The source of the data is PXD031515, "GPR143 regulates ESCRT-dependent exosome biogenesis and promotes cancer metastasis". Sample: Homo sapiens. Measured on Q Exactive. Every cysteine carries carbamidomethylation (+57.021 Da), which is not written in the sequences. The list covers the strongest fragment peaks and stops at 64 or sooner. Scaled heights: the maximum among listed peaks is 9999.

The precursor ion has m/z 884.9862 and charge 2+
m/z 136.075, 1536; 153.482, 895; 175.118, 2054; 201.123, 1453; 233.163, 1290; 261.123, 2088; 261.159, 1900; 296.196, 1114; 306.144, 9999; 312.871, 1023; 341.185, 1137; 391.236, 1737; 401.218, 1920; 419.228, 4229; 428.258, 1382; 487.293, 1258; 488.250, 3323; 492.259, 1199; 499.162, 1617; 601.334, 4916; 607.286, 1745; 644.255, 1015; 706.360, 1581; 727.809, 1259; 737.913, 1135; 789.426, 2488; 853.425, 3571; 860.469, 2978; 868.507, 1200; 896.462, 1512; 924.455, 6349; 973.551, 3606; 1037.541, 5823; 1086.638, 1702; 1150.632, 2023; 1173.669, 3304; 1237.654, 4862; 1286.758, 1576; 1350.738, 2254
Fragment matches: 175.118 (y1 +R), 492.259 (y4 +M(+15.99)VA), 607.286 (y5 +D), 706.360 (y6 +V), 853.425 (y7 +F), 924.455 (y8 +A), 1037.541 (y9 +L), 1150.632 (y10 +I), 1237.654 (y11 +S), 1350.738 (y12 +L), 306.144 (b3 +SAF), 419.228 (b4 +L), 428.258 (y4-CH4SO), 789.426 (y7-CH4SO), 860.469 (y8-CH4SO), 973.551 (y9-CH4SO), 1086.638 (y10-CH4SO), 1173.669 (y11-CH4SO), 1286.758 (y12-CH4SO), 401.218 (b4-H2O), 601.334 (b6-H2O), 391.236 (a4), 201.123 (internal-LS), 233.163 (internal-FL-CO), 261.159 (internal-FL)
Best hit: SAFLLSILAFVDM(+15.99)VAR (99%)
Precursor mass error: -0.8 ppm | Protein: Monocarboxylate transporter 1 (SLC16A1, P53985) | Protein's organism: Homo sapiens